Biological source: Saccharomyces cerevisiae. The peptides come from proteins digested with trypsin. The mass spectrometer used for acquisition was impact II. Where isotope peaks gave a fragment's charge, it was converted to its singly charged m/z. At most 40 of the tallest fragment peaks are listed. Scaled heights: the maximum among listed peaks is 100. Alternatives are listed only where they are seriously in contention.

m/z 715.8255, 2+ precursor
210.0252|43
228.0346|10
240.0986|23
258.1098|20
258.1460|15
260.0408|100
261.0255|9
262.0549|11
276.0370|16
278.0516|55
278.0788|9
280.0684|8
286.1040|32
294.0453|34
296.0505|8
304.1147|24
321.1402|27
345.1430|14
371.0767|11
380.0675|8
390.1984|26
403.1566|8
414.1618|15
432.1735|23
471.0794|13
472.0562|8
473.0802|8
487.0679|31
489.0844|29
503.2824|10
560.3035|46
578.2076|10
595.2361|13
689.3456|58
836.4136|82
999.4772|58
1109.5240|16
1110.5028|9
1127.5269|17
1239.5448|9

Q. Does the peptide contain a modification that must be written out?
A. The answer is no.

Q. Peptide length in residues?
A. Its length is 12 residues.

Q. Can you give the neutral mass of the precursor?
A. 1429.636 Da, obtained as 2 × (m/z − 1.00728).

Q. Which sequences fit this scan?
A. SSEQYFEGLNEK 99%

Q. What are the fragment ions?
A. 836.4136: y7; 999.4772: y8; 689.3456: y6; 560.3035: y5; 286.1040: b3-H2O; 390.1984: y3; 304.1147: b3; 240.0986: internal-EQ-H2O; 432.1735: b4; 258.1098: internal-EQ; 1127.5269: y9; 1109.5240: y9-H2O; 258.1460: y2-H2O; 414.1618: b4-H2O; 345.1430: internal-SEQ; 595.2361: b5; 578.2076: b5-NH3; 503.2824: y4; 1239.5448: y10-NH3; 1110.5028: y9-NH3

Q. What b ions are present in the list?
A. b3, b4 and b5.